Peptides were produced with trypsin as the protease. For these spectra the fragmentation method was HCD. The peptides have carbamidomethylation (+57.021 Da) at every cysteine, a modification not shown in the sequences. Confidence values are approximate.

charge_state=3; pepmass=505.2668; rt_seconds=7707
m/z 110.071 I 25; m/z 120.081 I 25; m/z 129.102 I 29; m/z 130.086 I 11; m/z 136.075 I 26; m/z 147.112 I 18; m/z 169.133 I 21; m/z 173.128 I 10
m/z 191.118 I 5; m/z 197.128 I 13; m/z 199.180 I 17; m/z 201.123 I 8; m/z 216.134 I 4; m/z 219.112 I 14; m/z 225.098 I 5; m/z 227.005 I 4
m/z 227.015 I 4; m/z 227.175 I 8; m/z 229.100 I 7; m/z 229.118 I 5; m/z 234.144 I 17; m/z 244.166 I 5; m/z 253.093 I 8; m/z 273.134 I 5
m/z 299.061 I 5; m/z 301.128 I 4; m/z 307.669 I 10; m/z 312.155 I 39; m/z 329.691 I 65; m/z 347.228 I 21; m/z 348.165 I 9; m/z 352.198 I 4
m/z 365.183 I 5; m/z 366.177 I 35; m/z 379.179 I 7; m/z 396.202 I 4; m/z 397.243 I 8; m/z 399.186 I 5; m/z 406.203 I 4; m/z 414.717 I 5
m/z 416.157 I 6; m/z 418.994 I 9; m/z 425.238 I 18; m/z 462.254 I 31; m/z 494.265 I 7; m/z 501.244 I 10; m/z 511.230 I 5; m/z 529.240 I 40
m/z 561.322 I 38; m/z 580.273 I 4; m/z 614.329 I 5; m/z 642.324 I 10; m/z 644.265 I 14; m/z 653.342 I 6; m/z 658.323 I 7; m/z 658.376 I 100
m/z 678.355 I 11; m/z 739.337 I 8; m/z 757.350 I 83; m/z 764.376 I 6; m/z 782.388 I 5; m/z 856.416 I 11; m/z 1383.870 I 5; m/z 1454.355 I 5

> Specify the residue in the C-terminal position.
K, that is, lysine.

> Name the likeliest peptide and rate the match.
* LDHYLDVPVDLSK (99%)

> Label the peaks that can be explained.
- 110.07: immonium H
- 129.10: y1-H2O
- 130.09: y1-NH3
- 136.08: immonium Y
- 147.11: y1
- 169.13: VP-CO internal
- 197.13: VP internal
- 201.12: a2
- 216.13: y2-H2O
- 225.10: DH-CO internal
- 229.12: b2
- 234.14: y2
- 253.09: DH internal
- 273.13: HY-CO internal
- 301.13: HY internal
- 312.16: DVP internal
- 329.69: y6^2+
- 347.23: y3
- 348.17: b3-H2O
- 366.18: b3
- 379.18: b6^2+
- 416.16: DHY internal
- 425.24: LDVP internal
- 462.25: y4
- 501.24: a4
- 511.23: b4-H2O
- 529.24: b4
- 561.32: y5
- 614.33: a5
- 642.32: b5
- 658.38: y6
- 739.34: b6-H2O
- 757.35: b6
- 856.42: b7

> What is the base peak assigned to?
The peak at m/z 658.376 is assigned to y6, which represents the last 6 residues (PVDLSK), charge 1+.

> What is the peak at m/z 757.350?
The annotation at m/z 757.350 is b6, which stands for the first 6 residues (LDHYLD), charge 1+.

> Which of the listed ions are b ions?
b2, b3, b4, b5, b6 and b7.